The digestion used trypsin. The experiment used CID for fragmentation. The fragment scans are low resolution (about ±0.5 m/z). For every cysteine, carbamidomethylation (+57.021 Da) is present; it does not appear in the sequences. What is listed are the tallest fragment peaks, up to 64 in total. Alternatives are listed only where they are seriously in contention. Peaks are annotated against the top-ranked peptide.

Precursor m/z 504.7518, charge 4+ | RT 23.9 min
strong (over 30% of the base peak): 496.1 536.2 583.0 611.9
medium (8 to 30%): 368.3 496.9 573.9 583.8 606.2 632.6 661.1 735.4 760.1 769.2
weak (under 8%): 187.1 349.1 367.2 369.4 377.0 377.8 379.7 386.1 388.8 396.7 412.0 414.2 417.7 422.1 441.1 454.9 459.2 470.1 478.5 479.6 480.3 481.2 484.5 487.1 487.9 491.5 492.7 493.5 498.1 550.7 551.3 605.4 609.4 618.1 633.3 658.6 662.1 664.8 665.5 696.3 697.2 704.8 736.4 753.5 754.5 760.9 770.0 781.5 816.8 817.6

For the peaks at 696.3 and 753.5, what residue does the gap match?
That is a gap of 57.2, so it matches glycine (G) (residue mass 57.0).

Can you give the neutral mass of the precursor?
Subtract 1.00728 from the m/z and multiply the result by 4: 2014.978 Da.

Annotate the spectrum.
367.2 -> y3 +YGK, 480.3 -> y4 +L, 609.4 -> y5 +E, 696.3 -> y6 +S, 753.5 -> y7 +G, 583.0 -> b9²⁺, 632.6 -> b10²⁺ +V, 661.1 -> b11²⁺ +G, 769.2 -> b13²⁺ +SE, 735.4 -> y7-H2O, 573.9 -> b9-H2O²⁺, 760.1 -> b13-H2O²⁺, 481.2 -> y4 isotope

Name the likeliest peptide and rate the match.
{"SREWNRTAYVGSELYGK": "98%"}

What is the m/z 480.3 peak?
The m/z 480.3 peak is y4, meaning the last 4 residues (LYGK), charge 1+.